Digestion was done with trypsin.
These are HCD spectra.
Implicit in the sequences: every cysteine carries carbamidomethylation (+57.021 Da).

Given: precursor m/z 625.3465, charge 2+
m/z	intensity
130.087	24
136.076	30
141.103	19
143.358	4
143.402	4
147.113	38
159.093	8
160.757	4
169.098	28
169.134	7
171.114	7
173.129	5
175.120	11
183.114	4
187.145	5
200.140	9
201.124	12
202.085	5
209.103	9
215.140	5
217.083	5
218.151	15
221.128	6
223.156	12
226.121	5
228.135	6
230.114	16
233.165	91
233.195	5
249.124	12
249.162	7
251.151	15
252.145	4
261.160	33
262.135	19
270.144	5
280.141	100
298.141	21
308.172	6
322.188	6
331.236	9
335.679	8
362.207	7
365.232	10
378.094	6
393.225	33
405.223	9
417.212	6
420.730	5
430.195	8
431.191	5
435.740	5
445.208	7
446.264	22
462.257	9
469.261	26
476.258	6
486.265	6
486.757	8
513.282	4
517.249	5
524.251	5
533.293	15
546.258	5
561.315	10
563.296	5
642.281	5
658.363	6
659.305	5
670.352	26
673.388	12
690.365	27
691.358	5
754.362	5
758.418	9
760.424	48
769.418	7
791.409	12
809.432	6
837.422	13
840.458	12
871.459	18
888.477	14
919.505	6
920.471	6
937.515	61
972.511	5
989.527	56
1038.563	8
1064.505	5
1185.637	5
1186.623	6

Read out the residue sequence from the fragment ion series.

The 2+ precursor ion, m/z 625.3465, has neutral mass 1248.678 Da.

y fragments, read from the C-terminus, starting with one water and one proton (19.018):
y1 147.113: +128.095 = K
y2 218.151: +71.038 = A
y3 331.236: +113.085 = L/I
y4 446.264: +115.028 = D
y6 673.388: +227.124 = a gap that could be A + R, or L/I + N, or Q + V
y7 760.424: +87.036 = S
y8 888.477: +128.053 = Q
y9 989.527: +101.050 = T
From the end of the y ladder to the whole peptide (MH+): 260.16 = a gap that could be F + L/I

b series, N-terminal residue first, counted from a proton (1.007):
b2 261.160: +260.153 = a gap that could be F + L/I
b3 362.207: +101.047 = T

Sequence with mass gaps: {260.153}TQS{227.124}DLAK. L stands for leucine or isoleucine, which have the same mass.

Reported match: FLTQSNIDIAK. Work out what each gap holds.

Gap 260.153 -> FL (260.152)
Gap 227.124 -> NI (227.127)
The whole peptide comes to 1248.671 Da, against 1248.678 measured.

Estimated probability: 0.99
Interpreted peaks:
130.09  y(1)-NH3
147.11  y(1)
200.14  y(2)-H2O
201.12  y(2)-NH3
218.15  y(2)
233.17  a(2)
261.16  b(2)
331.24  y(3)
362.21  b(3)
430.20  internal SNID
431.19  internal TQSN
435.74  y(8)-H2O^2
446.26  y(4)
486.27  y(9)-H2O^2
486.76  y(9)-NH3^2
673.39  y(6)
760.42  y(7)
871.46  y(8)-NH3
888.48  y(8)
972.51  y(9)-NH3
989.53  y(9)